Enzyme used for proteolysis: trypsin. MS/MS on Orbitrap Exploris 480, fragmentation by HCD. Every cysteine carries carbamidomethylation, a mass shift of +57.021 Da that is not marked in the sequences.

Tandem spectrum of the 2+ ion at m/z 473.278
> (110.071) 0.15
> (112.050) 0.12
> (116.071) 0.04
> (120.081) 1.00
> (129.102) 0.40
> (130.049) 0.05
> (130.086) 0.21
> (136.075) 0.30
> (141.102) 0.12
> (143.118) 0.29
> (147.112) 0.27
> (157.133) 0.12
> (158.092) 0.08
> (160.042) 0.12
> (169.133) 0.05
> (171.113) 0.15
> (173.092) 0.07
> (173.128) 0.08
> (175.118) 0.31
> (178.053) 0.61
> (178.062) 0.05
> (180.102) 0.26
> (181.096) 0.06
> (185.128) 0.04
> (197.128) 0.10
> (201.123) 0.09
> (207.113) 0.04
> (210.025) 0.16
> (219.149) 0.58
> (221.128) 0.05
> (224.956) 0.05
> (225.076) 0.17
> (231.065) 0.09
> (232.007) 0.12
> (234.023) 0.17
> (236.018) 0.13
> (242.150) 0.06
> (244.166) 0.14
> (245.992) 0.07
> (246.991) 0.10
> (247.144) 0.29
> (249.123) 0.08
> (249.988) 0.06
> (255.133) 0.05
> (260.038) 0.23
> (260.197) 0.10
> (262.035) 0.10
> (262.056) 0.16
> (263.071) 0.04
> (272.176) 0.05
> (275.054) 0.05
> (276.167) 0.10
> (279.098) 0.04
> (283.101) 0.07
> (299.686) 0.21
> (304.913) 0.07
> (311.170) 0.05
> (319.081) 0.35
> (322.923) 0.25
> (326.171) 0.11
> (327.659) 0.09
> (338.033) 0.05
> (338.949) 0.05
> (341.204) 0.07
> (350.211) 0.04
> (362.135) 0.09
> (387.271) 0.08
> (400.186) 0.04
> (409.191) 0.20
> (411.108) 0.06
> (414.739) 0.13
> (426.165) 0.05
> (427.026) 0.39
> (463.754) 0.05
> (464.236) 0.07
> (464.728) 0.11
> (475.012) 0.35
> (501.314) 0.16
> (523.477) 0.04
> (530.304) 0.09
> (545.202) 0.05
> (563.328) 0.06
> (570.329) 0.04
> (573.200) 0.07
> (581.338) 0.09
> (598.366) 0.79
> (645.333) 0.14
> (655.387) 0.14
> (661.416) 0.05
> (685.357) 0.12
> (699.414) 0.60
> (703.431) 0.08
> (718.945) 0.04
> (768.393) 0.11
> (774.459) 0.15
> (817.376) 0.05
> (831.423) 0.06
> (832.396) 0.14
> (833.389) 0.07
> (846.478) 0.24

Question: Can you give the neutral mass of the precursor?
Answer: 944.541 Da, obtained as 2 × (m/z − 1.00728).

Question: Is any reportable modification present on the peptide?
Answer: None to report.

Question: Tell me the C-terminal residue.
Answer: R, arginine.

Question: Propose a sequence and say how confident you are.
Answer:
#1 VFTPNVLR [secure]

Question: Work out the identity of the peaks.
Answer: Imm-F (120.081) | y1-NH3 (158.092) | y1 (175.118) | a2 (219.149) | b2 (247.144) | y5^2+ (299.686) | int(PNV) (311.170) | y6-H2O^2+ (341.204) | y6^2+ (350.211) | y3 (387.271) | y7-H2O^2+ (414.739) | y4 (501.314) | y5-NH3 (581.338) | y5 (598.366) | y6 (699.414) | y7 (846.478)

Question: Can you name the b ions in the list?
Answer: b2.